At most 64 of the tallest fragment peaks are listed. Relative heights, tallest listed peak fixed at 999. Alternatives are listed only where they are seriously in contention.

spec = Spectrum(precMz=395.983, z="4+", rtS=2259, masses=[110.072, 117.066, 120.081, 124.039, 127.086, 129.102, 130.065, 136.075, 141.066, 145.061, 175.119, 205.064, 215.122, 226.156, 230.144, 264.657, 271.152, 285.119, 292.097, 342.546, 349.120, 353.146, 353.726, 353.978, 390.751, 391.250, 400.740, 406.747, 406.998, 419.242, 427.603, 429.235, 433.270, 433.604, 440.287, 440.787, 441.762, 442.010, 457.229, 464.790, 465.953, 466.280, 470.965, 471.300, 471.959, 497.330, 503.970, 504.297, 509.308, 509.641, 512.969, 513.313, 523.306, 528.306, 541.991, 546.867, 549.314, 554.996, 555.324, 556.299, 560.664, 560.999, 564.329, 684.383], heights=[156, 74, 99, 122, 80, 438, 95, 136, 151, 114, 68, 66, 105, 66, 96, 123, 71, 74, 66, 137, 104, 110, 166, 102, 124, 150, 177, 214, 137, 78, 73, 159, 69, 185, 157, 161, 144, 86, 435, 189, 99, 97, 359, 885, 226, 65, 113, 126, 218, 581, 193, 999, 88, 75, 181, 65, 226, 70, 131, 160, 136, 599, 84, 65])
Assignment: RNWVPKVLEQRR 99%
Modifications: none | Formula: C70H117N25O17 | Monoisotopic mass: 1579.9059 Da | Source protein: Sorting nexin-24 (SNX24, Q9Y343) | Position in protein: 64-75
Interpreted peaks: 175.119 = y1 | 230.144 = y3++ | 271.152 = b2 | 342.546 = y8+++ | 400.740 = y6++ | 429.235 = a3 | 457.229 = b3 | 464.790 = y7++ | 513.313 = y8++ | 528.306 = a4 | 556.299 = b4 | 684.383 = y5-NH3

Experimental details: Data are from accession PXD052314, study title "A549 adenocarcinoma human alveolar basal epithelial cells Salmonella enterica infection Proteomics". Species in the dataset: Escherichia coli and Homo sapiens. The sample: strain: A549; material: cells. Protease treatment was omitted before the peptides were measured. Instrument: Orbitrap Exploris 480; fragmentation: HCD.